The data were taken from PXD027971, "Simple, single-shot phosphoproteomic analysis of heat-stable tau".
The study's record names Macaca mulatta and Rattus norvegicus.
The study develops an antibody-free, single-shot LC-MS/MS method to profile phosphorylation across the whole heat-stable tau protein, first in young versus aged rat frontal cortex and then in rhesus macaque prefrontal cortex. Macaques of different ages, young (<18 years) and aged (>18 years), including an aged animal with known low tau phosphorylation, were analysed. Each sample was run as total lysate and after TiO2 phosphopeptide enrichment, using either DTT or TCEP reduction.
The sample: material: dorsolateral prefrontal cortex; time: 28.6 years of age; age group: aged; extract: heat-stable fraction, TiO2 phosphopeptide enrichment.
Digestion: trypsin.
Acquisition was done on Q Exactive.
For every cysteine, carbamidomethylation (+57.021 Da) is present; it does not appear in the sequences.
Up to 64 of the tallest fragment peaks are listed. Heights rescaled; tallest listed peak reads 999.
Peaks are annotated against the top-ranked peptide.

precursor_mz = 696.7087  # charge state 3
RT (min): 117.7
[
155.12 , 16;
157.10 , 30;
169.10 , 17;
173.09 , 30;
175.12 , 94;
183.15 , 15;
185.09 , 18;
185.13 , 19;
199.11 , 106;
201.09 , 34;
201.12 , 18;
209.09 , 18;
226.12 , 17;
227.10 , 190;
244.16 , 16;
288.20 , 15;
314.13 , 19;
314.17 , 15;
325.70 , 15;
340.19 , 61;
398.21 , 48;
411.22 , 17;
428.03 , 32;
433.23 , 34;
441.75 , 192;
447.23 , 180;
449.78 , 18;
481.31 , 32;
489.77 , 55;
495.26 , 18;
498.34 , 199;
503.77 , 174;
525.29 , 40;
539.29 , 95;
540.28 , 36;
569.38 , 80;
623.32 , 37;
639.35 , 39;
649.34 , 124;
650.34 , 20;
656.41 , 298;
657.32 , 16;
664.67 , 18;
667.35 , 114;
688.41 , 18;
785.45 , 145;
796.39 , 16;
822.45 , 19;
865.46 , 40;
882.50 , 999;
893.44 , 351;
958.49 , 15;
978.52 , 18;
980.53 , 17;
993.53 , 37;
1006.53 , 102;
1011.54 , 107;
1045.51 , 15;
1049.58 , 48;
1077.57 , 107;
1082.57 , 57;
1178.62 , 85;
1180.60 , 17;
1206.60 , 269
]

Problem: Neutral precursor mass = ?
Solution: (m/z − 1.00728) × 3 = 2087.104 Da.

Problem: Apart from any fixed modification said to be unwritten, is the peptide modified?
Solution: No reportable modification.

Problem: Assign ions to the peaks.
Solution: y(1) +R 175.12, y(2) +L 288.20, y(4) +PI 498.34, y(5) +A 569.38, y(6) +S 656.41, y(7) +E 785.45, y(8) +P 882.50, y(8)++ 441.75, y(9) +E 1011.54, y(10) +A 1082.57, b(2) +PS 185.09, b(4) +GR 398.21, b(5) +P 495.26, b(7) +AT 667.35, b(9) +PE 893.44, b(9)++ 447.23, b(10) +L 1006.53, b(10)++ 503.77, b(11) +A 1077.57, b(11)++ 539.29, b(12) +E 1206.60, y(4)-NH3 481.31, y(9)-H2O 993.53, b(7)-H2O 649.34, a(2) 157.10, a(7) 639.35, PA internal 169.10, AT internal 173.09, LA internal 185.13, TP internal 199.11, AE internal 201.09, PE-H2O internal 209.09, PE internal 227.10, PES internal 314.13, ELA internal 314.17, PEL internal 340.19, PELA internal 411.22

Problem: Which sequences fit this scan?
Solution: PSGRPATPELAEPESAPILR 0.99